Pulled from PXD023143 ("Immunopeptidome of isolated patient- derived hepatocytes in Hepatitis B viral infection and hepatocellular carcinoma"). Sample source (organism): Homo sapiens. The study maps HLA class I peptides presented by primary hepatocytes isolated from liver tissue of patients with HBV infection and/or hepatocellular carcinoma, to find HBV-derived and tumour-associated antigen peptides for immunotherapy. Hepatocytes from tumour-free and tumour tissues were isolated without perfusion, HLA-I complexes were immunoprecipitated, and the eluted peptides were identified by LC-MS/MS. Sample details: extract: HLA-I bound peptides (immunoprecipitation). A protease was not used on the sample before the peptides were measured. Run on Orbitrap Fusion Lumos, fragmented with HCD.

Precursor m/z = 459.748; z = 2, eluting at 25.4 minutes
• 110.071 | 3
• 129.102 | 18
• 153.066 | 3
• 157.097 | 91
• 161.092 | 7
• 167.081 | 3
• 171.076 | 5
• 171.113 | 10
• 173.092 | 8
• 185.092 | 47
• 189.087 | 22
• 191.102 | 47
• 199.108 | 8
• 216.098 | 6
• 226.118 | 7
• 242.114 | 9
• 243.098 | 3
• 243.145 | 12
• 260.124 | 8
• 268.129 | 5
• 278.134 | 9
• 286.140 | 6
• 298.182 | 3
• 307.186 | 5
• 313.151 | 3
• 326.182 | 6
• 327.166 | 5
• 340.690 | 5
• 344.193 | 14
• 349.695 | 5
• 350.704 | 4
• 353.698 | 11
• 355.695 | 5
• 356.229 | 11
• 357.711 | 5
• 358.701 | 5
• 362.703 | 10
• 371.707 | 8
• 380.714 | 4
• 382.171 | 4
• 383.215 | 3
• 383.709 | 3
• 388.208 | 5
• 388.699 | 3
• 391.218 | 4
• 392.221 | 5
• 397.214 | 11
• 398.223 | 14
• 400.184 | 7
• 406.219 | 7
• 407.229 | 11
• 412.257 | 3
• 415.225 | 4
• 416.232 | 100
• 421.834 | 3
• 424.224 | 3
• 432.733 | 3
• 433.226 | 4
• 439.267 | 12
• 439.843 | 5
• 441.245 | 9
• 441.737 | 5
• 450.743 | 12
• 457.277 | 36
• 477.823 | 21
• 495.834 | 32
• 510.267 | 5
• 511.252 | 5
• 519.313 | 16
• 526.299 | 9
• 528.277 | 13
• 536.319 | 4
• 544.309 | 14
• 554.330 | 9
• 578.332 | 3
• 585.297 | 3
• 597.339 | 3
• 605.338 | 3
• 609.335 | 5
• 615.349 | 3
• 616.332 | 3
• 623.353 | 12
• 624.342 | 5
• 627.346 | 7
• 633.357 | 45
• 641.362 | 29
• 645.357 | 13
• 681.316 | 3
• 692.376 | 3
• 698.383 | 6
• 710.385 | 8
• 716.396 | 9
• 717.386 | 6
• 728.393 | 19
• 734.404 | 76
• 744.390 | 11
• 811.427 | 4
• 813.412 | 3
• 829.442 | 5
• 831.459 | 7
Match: SPTNKISTA
Match confidence: 0.99
Could also be: none
Modifications: none | Monoisotopic mass: 917.4818 Da | Bonds covered: 8 of 8 | Neutral mass: 917.481 Da | Order taken from the database: none
Peaks accounted for:
416.232,y8^2
157.097,a2
734.404,y7
185.092,b2
191.102,y2
633.357,y6
457.277,internal TNKI
641.362,b6
189.087,internal ST
728.393,b7
519.313,y5
344.193,internal TNK
528.277,b5
623.353,b6-H2O
243.145,internal NK
450.743,p-H2O^2
407.229,y8-H2O^2
356.229,internal NKI
171.113,internal PT-CO
554.330,internal PTNKI
441.245,internal PTNK
716.396,y7-H2O
278.134,y3
710.385,b7-H2O
199.108,internal PT
173.092,y2-H2O
260.124,y3-H2O
161.092,internal ST-CO
831.459,y8
400.184,b4
406.219,b8-H2O^2
326.182,internal TNK-H2O
216.098,internal TN
286.140,b3
268.129,b3-H2O
358.701,y7-H2O^2
355.695,b7-H2O^2
510.267,b5-H2O
511.252,b5-NH3
171.076,internal ST-H2O
829.442,b8
415.225,b8^2
382.171,b4-H2O
811.427,b8-H2O
391.218,y4
313.151,internal PTN
615.349,y6-H2O
616.332,y6-NH3
167.081,b2-H2O